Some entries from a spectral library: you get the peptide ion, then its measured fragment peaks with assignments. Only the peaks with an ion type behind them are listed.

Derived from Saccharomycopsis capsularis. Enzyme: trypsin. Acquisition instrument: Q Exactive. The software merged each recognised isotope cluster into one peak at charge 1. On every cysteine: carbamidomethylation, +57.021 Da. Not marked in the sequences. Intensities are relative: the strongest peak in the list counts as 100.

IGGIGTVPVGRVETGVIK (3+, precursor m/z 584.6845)
(129.102 19) = y1-H2O
(130.086 20) = y1-NH3
(143.117 36) = a2
(147.112 27) = y1
(159.076 4) = int(GT)
(171.112 27) = b2
(200.139 9) = a3
(228.133 43) = b3
(260.196 21) = y2
(517.331 3) = y5
(688.383 4) = b15-H2O^2
(1154.681 100) = y11
(1253.750 10) = y12
(1354.792 7) = y13
(1393.809 8) = y14-H2O
(1411.819 78) = y14
(1638.940 34) = y17
Confidence: confident